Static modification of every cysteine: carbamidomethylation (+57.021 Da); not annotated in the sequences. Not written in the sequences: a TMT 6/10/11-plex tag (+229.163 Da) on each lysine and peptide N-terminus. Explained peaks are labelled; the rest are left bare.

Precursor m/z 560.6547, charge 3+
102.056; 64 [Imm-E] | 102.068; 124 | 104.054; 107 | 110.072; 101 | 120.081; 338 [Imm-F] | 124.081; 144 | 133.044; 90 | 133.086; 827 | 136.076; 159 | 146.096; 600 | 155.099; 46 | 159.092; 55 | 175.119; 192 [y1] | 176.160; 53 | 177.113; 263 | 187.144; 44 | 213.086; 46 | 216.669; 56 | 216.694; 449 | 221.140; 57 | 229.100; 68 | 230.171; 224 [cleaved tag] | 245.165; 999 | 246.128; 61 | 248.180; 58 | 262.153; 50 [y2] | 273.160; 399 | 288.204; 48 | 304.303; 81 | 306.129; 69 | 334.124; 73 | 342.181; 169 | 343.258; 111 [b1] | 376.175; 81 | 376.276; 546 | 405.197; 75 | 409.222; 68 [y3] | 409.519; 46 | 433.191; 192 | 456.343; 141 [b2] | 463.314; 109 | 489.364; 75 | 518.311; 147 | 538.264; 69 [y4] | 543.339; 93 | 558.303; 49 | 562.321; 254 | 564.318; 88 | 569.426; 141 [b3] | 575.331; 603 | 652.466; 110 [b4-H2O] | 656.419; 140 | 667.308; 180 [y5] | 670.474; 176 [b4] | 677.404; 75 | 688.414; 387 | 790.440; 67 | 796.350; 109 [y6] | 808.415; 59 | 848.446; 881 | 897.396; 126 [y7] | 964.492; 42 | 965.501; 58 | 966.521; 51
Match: LLLTLTEEEFSR (confidence 99%)
Formula: C73[13C]4H127N16[15N]O24 | Monoisotopic mass: 1678.9344 Da | Precursor error: +4.7 ppm | Share of listed intensity explained: 18% | Precursor neutral mass: 1678.942 Da | Order not shown by the fragments: none

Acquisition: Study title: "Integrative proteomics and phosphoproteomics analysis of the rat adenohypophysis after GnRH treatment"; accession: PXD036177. This one is from Rattus norvegicus. Recorded for this sample: material: adenohypophysis; multiplexed conditions: negative control and GnRH (gonadorelin) treated. Enzyme used for proteolysis: trypsin. Fragmentation: HCD; instrument: Q Exactive HF.